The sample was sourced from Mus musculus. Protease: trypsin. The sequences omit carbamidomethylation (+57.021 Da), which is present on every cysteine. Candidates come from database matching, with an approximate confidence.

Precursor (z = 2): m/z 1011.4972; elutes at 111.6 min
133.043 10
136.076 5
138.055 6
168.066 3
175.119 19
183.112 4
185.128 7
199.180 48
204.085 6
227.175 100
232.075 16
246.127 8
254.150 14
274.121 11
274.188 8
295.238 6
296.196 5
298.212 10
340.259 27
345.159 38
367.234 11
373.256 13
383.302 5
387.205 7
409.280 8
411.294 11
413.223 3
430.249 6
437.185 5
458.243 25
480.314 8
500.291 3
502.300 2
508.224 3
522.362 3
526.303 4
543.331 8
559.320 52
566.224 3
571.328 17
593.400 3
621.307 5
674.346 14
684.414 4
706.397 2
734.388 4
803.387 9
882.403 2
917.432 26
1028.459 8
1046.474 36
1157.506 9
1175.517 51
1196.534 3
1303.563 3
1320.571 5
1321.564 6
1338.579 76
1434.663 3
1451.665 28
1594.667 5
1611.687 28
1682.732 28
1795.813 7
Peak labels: 175.12 y1 +R | 274.19 y2 +V | 373.26 y3 +V | 502.30 y4 +E | 559.32 y5 +G | 674.35 y6 +D | 803.39 y7 +E | 917.43 y8 +N | 1046.47 y9 +E | 1175.52 y10 +E | 1338.58 y11 +Y | 1451.67 y12 +L | 1611.69 y13 +C | 1682.73 y14 +A | 1795.81 y15 +I | 227.18 b2 +IL | 340.26 b3 +I | 411.29 b4 +A | 571.33 b5 +C | 684.41 b6 +L | 1028.46 y9-H2O | 1157.51 y10-H2O | 1320.57 y11-H2O | 1321.56 y11-NH3 | 1594.67 y13-NH3 | 199.18 a2 | 383.30 a4 | 543.33 a5 | 185.13 internal IA | 232.08 internal AC | 246.13 internal CL-CO | 274.12 internal CL | 298.21 internal LIA | 345.16 internal IAC | 437.19 internal CLY | 458.24 internal LIAC | 508.22 internal ACLY | 566.22 internal CLYE | 133.04 imm C(cam) | 136.08 imm Y
First choice: ILIACLYEENEDGEVVR
Confidence: 99%
Next best: none
PTMs: only the fixed ones
Theoretical neutral mass: 2020.9776 Da
Precursor mass error: +1.1 ppm
Cleavages seen: 15 of 16
Source protein: Vesicular inhibitory amino acid transporter (Slc32a1, O35633)
Species: Mus musculus
Stretches of unproven order: none